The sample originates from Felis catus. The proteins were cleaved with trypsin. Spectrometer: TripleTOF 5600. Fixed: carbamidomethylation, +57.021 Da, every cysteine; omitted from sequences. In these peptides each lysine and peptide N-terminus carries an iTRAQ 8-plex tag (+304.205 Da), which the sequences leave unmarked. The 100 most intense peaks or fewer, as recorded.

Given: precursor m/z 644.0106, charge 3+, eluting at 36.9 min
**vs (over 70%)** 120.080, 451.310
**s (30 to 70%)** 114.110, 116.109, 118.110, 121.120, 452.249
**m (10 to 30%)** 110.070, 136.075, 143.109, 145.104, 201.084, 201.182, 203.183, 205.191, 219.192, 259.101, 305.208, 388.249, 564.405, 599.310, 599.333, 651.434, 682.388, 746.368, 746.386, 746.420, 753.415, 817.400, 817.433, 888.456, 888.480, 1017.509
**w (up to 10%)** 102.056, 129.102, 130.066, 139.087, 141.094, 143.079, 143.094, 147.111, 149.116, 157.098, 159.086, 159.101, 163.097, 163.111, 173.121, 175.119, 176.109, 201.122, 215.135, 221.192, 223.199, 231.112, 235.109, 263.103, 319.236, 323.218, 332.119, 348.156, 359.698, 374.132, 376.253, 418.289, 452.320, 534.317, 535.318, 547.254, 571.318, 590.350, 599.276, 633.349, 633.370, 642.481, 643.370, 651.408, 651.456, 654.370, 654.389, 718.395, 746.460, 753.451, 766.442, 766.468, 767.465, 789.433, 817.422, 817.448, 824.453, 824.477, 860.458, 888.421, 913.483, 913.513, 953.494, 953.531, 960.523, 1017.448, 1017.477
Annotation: 451.310 [y1]; 564.405 [y2]; 651.434 [y3]; 766.468 [y4]; 913.513 [y5]; 452.249 [b1]; 599.310 [b2]; 746.386 [b3]; 817.422 [b4]; 888.456 [b5]; 1017.509 [b6]; 535.318 [b2-CH4SO]; 682.388 [b3-CH4SO]; 571.318 [a2]; 718.395 [a3]; 789.433 [a4]; 348.156 [internal AEF]; 102.056 [imm. E]; 114.110 [reporter]; 116.109 [reporter]; 118.110 [reporter]; 121.120 [reporter]
Proposed peptide: M(ox)FFAAEFDSLK (0.99)
Elemental formula: C76[13C]14H136N18[15N]2O24S
Explained intensity: 40%
Bond coverage: 10 of 10
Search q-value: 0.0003
Precursor neutral mass: 1929.010 Da